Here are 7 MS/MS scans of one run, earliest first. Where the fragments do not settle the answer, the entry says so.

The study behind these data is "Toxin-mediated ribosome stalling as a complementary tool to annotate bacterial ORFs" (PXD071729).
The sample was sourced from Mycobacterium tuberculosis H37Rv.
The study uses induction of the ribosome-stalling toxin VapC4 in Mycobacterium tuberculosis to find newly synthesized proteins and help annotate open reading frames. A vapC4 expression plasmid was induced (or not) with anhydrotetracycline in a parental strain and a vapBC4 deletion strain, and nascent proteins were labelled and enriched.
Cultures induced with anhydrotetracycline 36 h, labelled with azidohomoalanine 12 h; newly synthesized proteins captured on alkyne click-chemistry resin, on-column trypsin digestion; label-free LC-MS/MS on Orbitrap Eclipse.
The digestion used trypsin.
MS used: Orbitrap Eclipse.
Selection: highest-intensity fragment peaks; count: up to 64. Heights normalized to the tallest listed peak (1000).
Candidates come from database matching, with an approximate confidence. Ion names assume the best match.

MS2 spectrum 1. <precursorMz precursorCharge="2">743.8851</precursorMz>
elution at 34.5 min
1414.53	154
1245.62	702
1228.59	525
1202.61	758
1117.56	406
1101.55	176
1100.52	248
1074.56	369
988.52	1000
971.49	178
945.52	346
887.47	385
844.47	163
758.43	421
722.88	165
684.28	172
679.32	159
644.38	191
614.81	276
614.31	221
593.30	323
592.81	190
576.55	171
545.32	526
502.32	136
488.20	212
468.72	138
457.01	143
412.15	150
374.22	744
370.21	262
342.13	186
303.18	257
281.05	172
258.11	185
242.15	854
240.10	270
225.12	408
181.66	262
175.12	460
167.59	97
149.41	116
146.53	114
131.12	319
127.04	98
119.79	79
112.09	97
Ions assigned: 988.52 [y8] | 242.15 [b2] | 374.22 [y3] | 1245.62 [y10] | 545.32 [y4] | 1228.59 [y10-NH3] | 175.12 [y1] | 758.43 [y6] | 225.12 [b2-NH3] | 1117.56 [y9] | 887.47 [y7] | 614.81 [y10-NH3++] | 240.10 [int(QE-H2O)] | 370.21 [b3] | 303.18 [y2] | 614.31 [y10-H2O++] | 488.20 [int(QETE)] | 644.38 [y5] | 592.81 [b10++] | 258.11 [int(QE)] | 971.49 [y8-NH3] | 112.09 [imm R-NH3]
Sequence: LQQETENVK(carb)AQR (prob. 0.90)

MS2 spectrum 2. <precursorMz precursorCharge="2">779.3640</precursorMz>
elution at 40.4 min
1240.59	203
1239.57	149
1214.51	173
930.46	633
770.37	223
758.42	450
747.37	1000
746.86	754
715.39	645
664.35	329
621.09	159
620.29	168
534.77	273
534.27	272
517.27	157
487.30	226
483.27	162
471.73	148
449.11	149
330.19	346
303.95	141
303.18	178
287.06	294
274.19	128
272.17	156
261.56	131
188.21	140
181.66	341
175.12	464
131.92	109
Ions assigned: 747.37 [precursor-CH4SO++ 13C] | 746.86 [precursor-CH4SO++] | 930.46 [y9] | 175.12 [y1] | 758.42 [y7] | 534.77 [y10++ 13C] | 534.27 [y10++] | 487.30 [y4] | 303.18 [y2] | 620.29 [y12++] | 1239.57 [y12]
Sequence: GM(ox)IGDHGDAAEAIQR with an M+1 precursor (prob. 0.99)

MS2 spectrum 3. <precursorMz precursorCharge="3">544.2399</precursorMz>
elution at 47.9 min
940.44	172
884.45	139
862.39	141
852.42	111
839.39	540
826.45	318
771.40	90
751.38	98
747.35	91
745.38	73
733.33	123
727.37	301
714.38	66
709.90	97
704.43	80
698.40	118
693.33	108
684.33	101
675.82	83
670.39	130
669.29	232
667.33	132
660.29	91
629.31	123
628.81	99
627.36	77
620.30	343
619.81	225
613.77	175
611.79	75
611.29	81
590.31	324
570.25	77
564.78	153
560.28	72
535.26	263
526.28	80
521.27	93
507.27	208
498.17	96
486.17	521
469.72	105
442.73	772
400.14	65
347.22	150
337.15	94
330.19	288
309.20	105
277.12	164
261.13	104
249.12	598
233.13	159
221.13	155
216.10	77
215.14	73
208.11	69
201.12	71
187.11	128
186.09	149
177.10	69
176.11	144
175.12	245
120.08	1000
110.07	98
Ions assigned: 120.08 [imm F] | 249.12 [a2] | 590.31 [y5-H3PO4] | 727.37 [y6-H3PO4] | 175.12 [y1] | 669.29 [y11-NH3++] | 507.27 [y4] | 613.77 [y10++] | 277.12 [b2] | 564.78 [y10-H3PO4++] | 693.33 [y12-H3PO4++] | 469.72 [y7++] | 628.81 [y11-H3PO4++] | 110.07 [imm H] | 521.27 [y9-H3PO4++] | 570.25 [y9++]
Sequence: FEQSSNLHT(ph)GQFR (prob. 0.95)

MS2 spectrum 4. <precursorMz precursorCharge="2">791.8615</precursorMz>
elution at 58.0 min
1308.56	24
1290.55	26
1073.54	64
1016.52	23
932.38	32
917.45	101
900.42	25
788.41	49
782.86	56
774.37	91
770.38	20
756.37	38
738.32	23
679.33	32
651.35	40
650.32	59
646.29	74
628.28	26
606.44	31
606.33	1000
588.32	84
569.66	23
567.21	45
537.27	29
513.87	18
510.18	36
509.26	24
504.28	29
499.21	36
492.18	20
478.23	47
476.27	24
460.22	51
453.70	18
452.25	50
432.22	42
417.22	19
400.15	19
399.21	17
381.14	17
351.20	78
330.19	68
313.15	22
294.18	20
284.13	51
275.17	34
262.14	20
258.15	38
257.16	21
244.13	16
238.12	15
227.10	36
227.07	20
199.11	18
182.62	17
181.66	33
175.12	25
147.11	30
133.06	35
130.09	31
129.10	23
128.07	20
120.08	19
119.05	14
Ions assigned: 917.45 [y7] | 1073.54 [y9] | 650.32 [y11++] | 782.86 [precursor-H2O++] | 284.13 [int(GPE)] | 788.41 [y6] | 567.21 [b6] | 651.35 [y5] | 258.15 [y2-NH3] | 510.18 [b5] | 275.17 [y2] | 932.38 [b9] | 130.09 [y1-NH3] | 147.11 [y1] | 504.28 [y4] | 537.27 [y9++] | 1290.55 [b12-H2O] | 900.42 [y7-NH3] | 1308.56 [b12] | 1016.52 [y8] | 129.10 [y1-H2O] | 257.16 [y2-H2O] | 492.18 [b5-H2O] | 227.07 [b2] | 120.08 [imm F] | 381.14 [b4]
Sequence: EN(-nh3)GPEGVEHFTQQK (prob. 0.75)

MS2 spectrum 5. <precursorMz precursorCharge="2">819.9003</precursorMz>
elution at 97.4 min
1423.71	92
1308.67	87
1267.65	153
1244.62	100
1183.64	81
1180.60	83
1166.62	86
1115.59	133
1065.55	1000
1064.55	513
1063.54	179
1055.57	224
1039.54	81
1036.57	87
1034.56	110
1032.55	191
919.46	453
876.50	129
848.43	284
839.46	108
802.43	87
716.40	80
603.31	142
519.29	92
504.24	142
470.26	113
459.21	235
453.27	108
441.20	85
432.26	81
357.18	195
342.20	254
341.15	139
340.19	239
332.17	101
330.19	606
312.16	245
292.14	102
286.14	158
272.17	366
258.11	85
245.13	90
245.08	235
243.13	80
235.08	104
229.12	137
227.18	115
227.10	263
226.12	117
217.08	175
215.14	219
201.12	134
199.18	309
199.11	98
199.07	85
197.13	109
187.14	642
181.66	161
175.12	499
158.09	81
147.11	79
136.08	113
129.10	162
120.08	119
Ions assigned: 175.12 [y1] | 919.46 [y8] | 272.17 [y2] | 848.43 [y7] | 312.16 [b3-H2O] | 459.21 [b4] | 1032.55 [y9] | 217.08 [b2] | 1115.59 [y10-CH4SO] | 120.08 [imm F] | 441.20 [b4-H2O] | 199.07 [b2-H2O] | 158.09 [y1-NH3]
Sequence: DTLEM(ox)IASENFVPR with an M+1 precursor (prob. 0.99)

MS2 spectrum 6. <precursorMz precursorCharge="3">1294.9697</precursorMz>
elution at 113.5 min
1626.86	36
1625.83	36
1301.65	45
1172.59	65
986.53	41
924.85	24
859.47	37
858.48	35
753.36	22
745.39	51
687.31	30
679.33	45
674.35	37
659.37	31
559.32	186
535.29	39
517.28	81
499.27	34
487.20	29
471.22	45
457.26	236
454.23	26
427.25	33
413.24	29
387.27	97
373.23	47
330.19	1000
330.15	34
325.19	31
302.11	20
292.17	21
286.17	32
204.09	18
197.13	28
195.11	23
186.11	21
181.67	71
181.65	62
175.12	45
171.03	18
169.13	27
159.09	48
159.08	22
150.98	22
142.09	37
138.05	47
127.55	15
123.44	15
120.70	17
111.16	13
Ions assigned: 559.32 [y5] | 387.27 [y3] | 745.39 [y7] | 159.09 [imm W] | 1301.65 [y11] | 175.12 [y1] | 986.53 [y9] | 674.35 [y6] | 1625.83 [y14] | 858.48 [y8] | 499.27 [int(WQLA)] | 325.19 [int(PVQ)] | 487.20 [b4] | 454.23 [int(PVQE)] | 753.36 [b7-NH3] | 302.11 [b2]
Sequence: WDGQVALLADLNSTN(deam)GTTVNNAPVQEWQLADGDVIR with an M+1 precursor (prob. 0.55) / WDGQVALLADLNSTNGTTVNN(deam)APVQEWQLADGDVIR with an M+1 precursor (prob. 0.10) / WDGQVALLADLN(deam)STNGTTVNNAPVQEWQLADGDVIR with an M+1 precursor (prob. 0.10) / WDGQVALLADLNSTNGTTVN(deam)NAPVQEWQLADGDVIR with an M+1 precursor (prob. 0.10)

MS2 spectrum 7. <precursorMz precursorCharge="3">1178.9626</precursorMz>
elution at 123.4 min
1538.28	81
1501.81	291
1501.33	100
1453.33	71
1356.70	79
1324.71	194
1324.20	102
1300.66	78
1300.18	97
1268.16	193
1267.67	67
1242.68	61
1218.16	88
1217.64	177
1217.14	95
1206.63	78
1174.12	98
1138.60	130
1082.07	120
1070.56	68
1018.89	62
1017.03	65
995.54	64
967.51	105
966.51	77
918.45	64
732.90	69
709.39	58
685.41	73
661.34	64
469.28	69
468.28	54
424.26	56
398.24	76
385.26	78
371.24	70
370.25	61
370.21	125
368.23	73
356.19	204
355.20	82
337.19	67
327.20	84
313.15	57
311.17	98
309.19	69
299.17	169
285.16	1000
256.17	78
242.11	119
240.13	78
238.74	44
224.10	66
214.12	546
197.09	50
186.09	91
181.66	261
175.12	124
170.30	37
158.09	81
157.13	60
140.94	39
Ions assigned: 285.16 [b3] | 214.12 [b2] | 356.19 [int(VAAN)] | 299.17 [int(NAI)] | 370.21 [int(NAIA)] | 175.12 [y1] | 242.11 [int(PGS)] | 355.20 [int(PGSI)] | 158.09 [y1-NH3] | 385.26 [y3] | 256.17 [int(AIA)] | 398.24 [b4] | 368.23 [y3-NH3] | 685.41 [y6] | 469.28 [b5] | 1267.67 [y11-H2O] | 224.10 [int(PGS-H2O)] | 468.28 [int(PGSIL)] | 197.09 [b2-NH3]
Sequence: VNAIAPGSILTSALEVVAANDELRAPM(ox)EQATPLR with an M+1 precursor (prob. 0.55)